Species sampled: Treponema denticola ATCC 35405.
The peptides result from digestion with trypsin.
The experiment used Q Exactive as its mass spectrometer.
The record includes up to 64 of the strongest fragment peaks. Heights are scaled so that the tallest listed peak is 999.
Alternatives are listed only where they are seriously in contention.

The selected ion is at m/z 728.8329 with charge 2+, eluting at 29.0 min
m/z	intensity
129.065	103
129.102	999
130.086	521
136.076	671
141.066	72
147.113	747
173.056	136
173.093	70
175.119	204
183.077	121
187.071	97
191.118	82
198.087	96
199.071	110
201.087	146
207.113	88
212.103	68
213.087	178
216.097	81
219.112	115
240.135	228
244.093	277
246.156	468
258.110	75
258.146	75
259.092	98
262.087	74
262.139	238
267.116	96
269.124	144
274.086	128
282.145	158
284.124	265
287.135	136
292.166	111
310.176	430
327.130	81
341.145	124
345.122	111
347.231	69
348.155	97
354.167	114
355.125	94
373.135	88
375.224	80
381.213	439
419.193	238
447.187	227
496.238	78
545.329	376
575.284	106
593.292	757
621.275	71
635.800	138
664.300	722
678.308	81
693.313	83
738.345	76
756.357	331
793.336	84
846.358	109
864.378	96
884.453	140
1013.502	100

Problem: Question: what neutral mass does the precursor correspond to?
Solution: 1455.651 Da; that is (m/z − 1.00728) times 2.

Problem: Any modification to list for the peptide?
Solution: Yes. The peptide carries the following: deamidation on N2.

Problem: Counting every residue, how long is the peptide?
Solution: It has 13 residues.

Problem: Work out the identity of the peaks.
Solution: 129.065 = int. GA | 129.102 = y(1)-H2O | 130.086 = y(1)-NH3 | 136.076 = immonium Y | 147.113 = y(1) | 173.056 = int. N[Deamidated]G | 173.093 = int. AE-CO | 183.077 = int. AE-H2O | 187.071 = b(2) | 201.087 = int. AE | 213.087 = int. PD | 216.097 = a(3) | 240.135 = int. EK-H2O | 244.093 = b(3) | 258.110 = int. GAE | 258.146 = int. EK | 259.092 = int. EE | 284.124 = int. PDA | 292.166 = y(2)-H2O | 310.176 = y(2) | 373.135 = int. N[Deamidated]GAE | 381.213 = y(3) | 447.187 = int. YPDA | 496.238 = y(4) | 575.284 = y(5)-H2O | 593.292 = y(5) | 635.800 = y(11)++ | 693.313 = y(12)++ | 738.345 = y(6)-H2O | 756.357 = y(6) | 846.358 = b(8)-H2O | 864.378 = b(8) | 884.453 = y(7) | 1013.502 = y(8)

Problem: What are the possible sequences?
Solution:
1. AN[Deamidated]GAEEKYPDAYK, probability 98%

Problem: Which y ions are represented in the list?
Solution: y1, y2, y3, y4, y5, y6, y7, y8, y11 and y12.

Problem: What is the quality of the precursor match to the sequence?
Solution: m/z (calc) = 728.8332; error = -0.4 ppm.

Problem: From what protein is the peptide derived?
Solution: Treponemal membrane protein, putative (TDE_2433, Q73JI5), residues 93 to 105.

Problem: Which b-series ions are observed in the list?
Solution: b2, b3 and b8.